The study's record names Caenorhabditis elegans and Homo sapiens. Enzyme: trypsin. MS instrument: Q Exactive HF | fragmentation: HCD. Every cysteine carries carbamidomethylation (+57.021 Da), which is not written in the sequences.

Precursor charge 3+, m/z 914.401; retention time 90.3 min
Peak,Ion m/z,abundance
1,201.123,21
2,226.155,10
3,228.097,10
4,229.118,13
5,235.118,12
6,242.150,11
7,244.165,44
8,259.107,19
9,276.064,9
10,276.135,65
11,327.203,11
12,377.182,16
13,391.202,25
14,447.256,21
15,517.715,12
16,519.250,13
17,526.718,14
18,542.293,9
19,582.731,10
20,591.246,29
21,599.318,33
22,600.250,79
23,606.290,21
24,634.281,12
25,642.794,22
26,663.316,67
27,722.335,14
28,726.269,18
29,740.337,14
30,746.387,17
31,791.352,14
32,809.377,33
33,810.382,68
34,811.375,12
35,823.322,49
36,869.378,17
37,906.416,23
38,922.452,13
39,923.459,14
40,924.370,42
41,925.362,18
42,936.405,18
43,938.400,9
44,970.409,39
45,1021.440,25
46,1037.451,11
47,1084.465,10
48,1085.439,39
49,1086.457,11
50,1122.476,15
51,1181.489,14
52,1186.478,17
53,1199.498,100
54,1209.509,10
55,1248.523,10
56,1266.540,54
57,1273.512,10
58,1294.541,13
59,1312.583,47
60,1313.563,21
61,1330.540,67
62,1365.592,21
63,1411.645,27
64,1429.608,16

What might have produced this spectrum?
FQTPHEESQDIVGSTDCFGSQM[Oxidation]PK
How sure: confident, 99%
Runners-up: none found

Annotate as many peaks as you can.
201.123 (int DI-CO) | 226.155 (y2-H2O) | 229.118 (int DI) | 235.118 (int PH) | 244.165 (y2) | 259.107 (b2-NH3) | 276.064 (int DC) | 276.135 (b2) | 327.203 (y3-CH4SO) | 377.182 (b3) | 391.202 (y3) | 542.293 (y5-CH4SO) | 591.246 (b10-H2O^2+) | 599.318 (y6-CH4SO) | 600.250 (b10^2+) | 606.290 (y5) | 663.316 (y6) | 722.335 (b6-H2O) | 740.337 (b6) | 746.387 (y7-CH4SO) | 810.382 (y7) | 869.378 (b7) | 906.416 (y8-CH4SO) | 938.400 (b8-H2O) | 970.409 (y8) | 1021.440 (y9-CH4SO) | 1084.465 (b9) | 1085.439 (y9) | 1181.489 (b10-H2O) | 1186.478 (y10) | 1199.498 (b10) | 1266.540 (y12-CH4SO) | 1273.512 (y11) | 1312.583 (b11) | 1330.540 (y12) | 1411.645 (b12) | 1429.608 (y13)

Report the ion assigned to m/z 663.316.
Peak at m/z 663.316, assigned y6: the last 6 residues (GSQMPK), charge 1+.

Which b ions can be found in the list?
b2, b3, b6, b7, b9, b10, b11 and b12.

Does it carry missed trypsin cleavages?
It has none.

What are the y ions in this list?
y2, y3, y5, y6, y7, y8, y9, y10, y11, y12 and y13.